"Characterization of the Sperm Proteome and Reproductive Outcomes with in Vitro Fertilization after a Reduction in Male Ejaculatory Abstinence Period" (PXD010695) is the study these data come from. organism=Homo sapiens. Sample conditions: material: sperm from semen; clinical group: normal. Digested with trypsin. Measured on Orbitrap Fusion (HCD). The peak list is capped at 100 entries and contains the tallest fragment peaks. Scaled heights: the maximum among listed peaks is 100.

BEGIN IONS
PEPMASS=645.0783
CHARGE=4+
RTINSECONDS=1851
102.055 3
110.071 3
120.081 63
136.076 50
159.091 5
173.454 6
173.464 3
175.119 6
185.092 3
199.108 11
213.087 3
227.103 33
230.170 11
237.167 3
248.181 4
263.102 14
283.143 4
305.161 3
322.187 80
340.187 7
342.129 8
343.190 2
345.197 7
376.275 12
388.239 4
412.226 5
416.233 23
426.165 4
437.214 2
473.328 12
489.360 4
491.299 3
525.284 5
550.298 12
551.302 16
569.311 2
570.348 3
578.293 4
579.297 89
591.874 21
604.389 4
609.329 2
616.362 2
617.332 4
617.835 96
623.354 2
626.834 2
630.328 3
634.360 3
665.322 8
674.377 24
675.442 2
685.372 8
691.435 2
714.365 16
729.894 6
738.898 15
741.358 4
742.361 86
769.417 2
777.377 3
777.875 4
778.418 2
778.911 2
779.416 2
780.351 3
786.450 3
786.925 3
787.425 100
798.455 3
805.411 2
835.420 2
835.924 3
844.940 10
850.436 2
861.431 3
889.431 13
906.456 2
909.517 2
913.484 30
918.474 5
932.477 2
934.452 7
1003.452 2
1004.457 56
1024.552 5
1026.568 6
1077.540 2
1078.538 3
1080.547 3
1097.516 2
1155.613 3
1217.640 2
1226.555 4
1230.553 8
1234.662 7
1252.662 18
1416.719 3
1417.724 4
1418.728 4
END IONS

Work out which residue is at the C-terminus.
Arginine (R).

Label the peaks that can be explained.
y1 +R = 175.12 | y2 +F = 322.19 | y3 +D = 437.21 | y4 +L = 550.30 | y5 +D = 665.32 | y6 +D = 780.35 | y7 2+ +K(+229.16) = 569.31 | y8 +P = 1234.66 | y8 2+ = 617.84 | y8 3+ = 412.23 | y9 2+ +I = 674.38 | y10 2+ +E = 738.90 | y11 2+ +P = 787.43 | y11 3+ = 525.28 | y12 2+ +D = 844.94 | y13 2+ +F = 918.47 | b1 +(+229.16)-D = 345.20 | b2 +A = 416.23 | b3 +Y = 579.30 | b4 +Y = 742.36 | b5 +F = 889.43 | b6 +D = 1004.46 | b8 +PE = 1230.55 | y2-NH3 = 305.16 | y8-NH3 = 1217.64 | y10-H2O 2+ = 729.89 | y11-H2O 2+ = 778.42 | y11-NH3 2+ = 778.91 | a2 = 388.24 | a3 = 551.30 | a4 = 714.37 | a5 = 861.43 | DP-CO internal = 185.09 | PE-CO internal = 199.11 | DP internal = 213.09 | PE internal = 227.10 | FD internal = 263.10 | PEI internal = 340.19 | DPE internal = 342.13 | YFD internal = 426.17 | PK(+229.16)D internal = 570.35 | PK(+229.16)DD internal = 685.37 | PK(+229.16)DDL internal = 798.46 | PK(+229.16)DDLD internal = 913.48 | immonium E = 102.06 | immonium F = 120.08 | immonium Y = 136.08 | whole tag = 230.17 | y11-NH3 2+ isotope = 779.42

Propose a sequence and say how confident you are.
(+229.16)-DAYYFDPEIPK(+229.16)DDLDFR
ID confidence: very strong

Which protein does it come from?
Cilia- and flagella-associated protein 276 (CFAP276, Q5T5A4), residues 59 to 75.

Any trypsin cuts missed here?
The count is 1, after K11.

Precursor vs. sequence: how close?
The expected m/z is 645.0783, making the error 0.0 ppm.